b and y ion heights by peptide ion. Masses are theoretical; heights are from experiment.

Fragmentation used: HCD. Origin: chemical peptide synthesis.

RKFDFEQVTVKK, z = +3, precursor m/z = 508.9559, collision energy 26
mz = 1250.653 | abundance = 14 | ion = b10
mz = 1151.584 | abundance = 7 | ion = b9
mz = 1050.537 | abundance = 5 | ion = b8
mz = 978.562 | abundance = 10 | ion = y8
mz = 951.468 | abundance = 21 | ion = b7
mz = 831.493 | abundance = 19 | ion = y7
mz = 823.410 | abundance = 48 | ion = b6
mz = 702.451 | abundance = 79 | ion = y6
mz = 694.367 | abundance = 21 | ion = b5
mz = 689.878 | abundance = 26 | ion = b11++
mz = 684.880 | abundance = 5 | ion = y11++
mz = 625.830 | abundance = 19 | ion = b10++
mz = 576.296 | abundance = 33 | ion = b9++
mz = 574.392 | abundance = 95 | ion = y5
mz = 547.299 | abundance = 67 | ion = b4
mz = 525.772 | abundance = 40 | ion = b8++
mz = 489.785 | abundance = 45 | ion = y8++
mz = 476.238 | abundance = 76 | ion = b7++
mz = 475.324 | abundance = 100 | ion = y4
mz = 432.272 | abundance = 7 | ion = b3
mz = 416.250 | abundance = 10 | ion = y7++
mz = 412.208 | abundance = 52 | ion = b6++
mz = 374.276 | abundance = 17 | ion = y3
mz = 351.729 | abundance = 19 | ion = y6++
mz = 347.687 | abundance = 24 | ion = b5++
mz = 287.700 | abundance = 5 | ion = y5++
mz = 275.208 | abundance = 29 | ion = y2
mz = 274.153 | abundance = 26 | ion = b4++
mz = 147.113 | abundance = 57 | ion = y1

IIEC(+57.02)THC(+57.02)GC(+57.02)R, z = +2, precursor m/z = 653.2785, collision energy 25
mz = 1079.382 | abundance = 78 | ion = y8
mz = 950.339 | abundance = 37 | ion = y7
mz = 914.386 | abundance = 10 | ion = b7
mz = 790.308 | abundance = 11 | ion = y6
mz = 754.355 | abundance = 8 | ion = b6
mz = 689.261 | abundance = 28 | ion = y5
mz = 596.736 | abundance = 51 | ion = y9++
mz = 552.202 | abundance = 30 | ion = y4
mz = 540.194 | abundance = 100 | ion = y8++
mz = 475.673 | abundance = 21 | ion = y7++
mz = 392.171 | abundance = 14 | ion = y3
mz = 356.218 | abundance = 14 | ion = b3
mz = 227.175 | abundance = 30 | ion = b2

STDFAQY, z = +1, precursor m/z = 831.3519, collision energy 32
mz = 650.278 | abundance = 4 | ion = b6
mz = 522.219 | abundance = 34 | ion = b5
mz = 451.182 | abundance = 32 | ion = b4
mz = 381.177 | abundance = 7 | ion = y3
mz = 310.140 | abundance = 24 | ion = y2
mz = 304.114 | abundance = 100 | ion = b3
mz = 189.087 | abundance = 12 | ion = b2
mz = 182.081 | abundance = 11 | ion = y1

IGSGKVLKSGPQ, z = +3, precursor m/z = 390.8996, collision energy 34
mz = 913.547 | abundance = 6 | ion = y9
mz = 856.525 | abundance = 4 | ion = y8
mz = 728.430 | abundance = 44 | ion = y7
mz = 655.414 | abundance = 2 | ion = b7
mz = 629.362 | abundance = 61 | ion = y6
mz = 542.330 | abundance = 25 | ion = b6
mz = 529.304 | abundance = 29 | ion = y11++
mz = 516.278 | abundance = 49 | ion = y5
mz = 500.793 | abundance = 11 | ion = y10++
mz = 464.285 | abundance = 3 | ion = b10++
mz = 457.277 | abundance = 8 | ion = y9++
mz = 443.261 | abundance = 6 | ion = b5
mz = 428.766 | abundance = 10 | ion = y8++
mz = 388.183 | abundance = 21 | ion = y4
mz = 301.151 | abundance = 37 | ion = y3
mz = 244.129 | abundance = 100 | ion = y2
mz = 171.113 | abundance = 17 | ion = b2
mz = 147.076 | abundance = 40 | ion = y1

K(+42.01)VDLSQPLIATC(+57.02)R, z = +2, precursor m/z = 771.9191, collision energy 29
mz = 1372.725 | abundance = 5 | ion = y12
mz = 1273.657 | abundance = 55 | ion = y11
mz = 1158.630 | abundance = 15 | ion = y10
mz = 1045.546 | abundance = 48 | ion = y9
mz = 1036.604 | abundance = 2 | ion = b9
mz = 958.514 | abundance = 24 | ion = y8
mz = 923.520 | abundance = 2 | ion = b8
mz = 830.455 | abundance = 100 | ion = y7
mz = 733.403 | abundance = 3 | ion = y6
mz = 713.383 | abundance = 6 | ion = b6
mz = 620.318 | abundance = 9 | ion = y5
mz = 585.324 | abundance = 6 | ion = b5
mz = 507.234 | abundance = 29 | ion = y4
mz = 498.292 | abundance = 12 | ion = b4
mz = 436.197 | abundance = 9 | ion = y3
mz = 385.208 | abundance = 44 | ion = b3
mz = 335.150 | abundance = 3 | ion = y2
mz = 270.181 | abundance = 23 | ion = b2
mz = 175.119 | abundance = 2 | ion = y1

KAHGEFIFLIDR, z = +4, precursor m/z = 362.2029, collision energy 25
mz = 930.483 | abundance = 8 | ion = b8
mz = 783.415 | abundance = 28 | ion = b7
mz = 670.331 | abundance = 25 | ion = b6
mz = 663.382 | abundance = 3 | ion = y5
mz = 523.262 | abundance = 3 | ion = b5
mz = 522.287 | abundance = 2 | ion = b9++
mz = 516.314 | abundance = 35 | ion = y4
mz = 465.745 | abundance = 17 | ion = b8++
mz = 403.230 | abundance = 100 | ion = y3
mz = 392.211 | abundance = 39 | ion = b7++
mz = 335.669 | abundance = 13 | ion = b6++
mz = 290.146 | abundance = 42 | ion = y2
mz = 258.661 | abundance = 2 | ion = y4++
mz = 202.119 | abundance = 5 | ion = y3++
mz = 175.119 | abundance = 33 | ion = y1

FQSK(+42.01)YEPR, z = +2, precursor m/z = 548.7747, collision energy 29
mz = 949.474 | abundance = 4 | ion = y7
mz = 821.415 | abundance = 100 | ion = y6
mz = 734.383 | abundance = 13 | ion = y5
mz = 564.278 | abundance = 19 | ion = y4
mz = 475.241 | abundance = 4 | ion = y7++
mz = 411.211 | abundance = 2 | ion = y6++
mz = 401.214 | abundance = 7 | ion = y3
mz = 367.695 | abundance = 1 | ion = y5++
mz = 363.166 | abundance = 3 | ion = b3
mz = 276.134 | abundance = 27 | ion = b2
mz = 272.172 | abundance = 28 | ion = y2
mz = 175.119 | abundance = 1 | ion = y1

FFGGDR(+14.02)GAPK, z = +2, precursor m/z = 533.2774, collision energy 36
mz = 918.479 | abundance = 26 | ion = y9
mz = 822.389 | abundance = 17 | ion = b8
mz = 771.411 | abundance = 100 | ion = y8
mz = 751.352 | abundance = 3 | ion = b7
mz = 714.389 | abundance = 8 | ion = y7
mz = 657.368 | abundance = 1 | ion = y6
mz = 542.341 | abundance = 11 | ion = y5
mz = 459.743 | abundance = 25 | ion = y9++
mz = 386.209 | abundance = 9 | ion = y8++
mz = 372.224 | abundance = 3 | ion = y4
mz = 357.698 | abundance = 1 | ion = y7++
mz = 295.144 | abundance = 7 | ion = b2
mz = 244.166 | abundance = 26 | ion = y2
mz = 147.113 | abundance = 6 | ion = y1

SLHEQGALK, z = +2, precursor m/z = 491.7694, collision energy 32
mz = 836.426 | abundance = 5 | ion = b8
mz = 782.416 | abundance = 26 | ion = y7
mz = 723.342 | abundance = 16 | ion = b7
mz = 652.305 | abundance = 5 | ion = b6
mz = 645.357 | abundance = 28 | ion = y6
mz = 595.283 | abundance = 3 | ion = b5
mz = 516.314 | abundance = 9 | ion = y5
mz = 467.225 | abundance = 5 | ion = b4
mz = 448.253 | abundance = 8 | ion = y8++
mz = 391.711 | abundance = 100 | ion = y7++
mz = 388.255 | abundance = 5 | ion = y4
mz = 338.182 | abundance = 14 | ion = b3
mz = 260.197 | abundance = 9 | ion = y2
mz = 201.123 | abundance = 5 | ion = b2
mz = 147.113 | abundance = 25 | ion = y1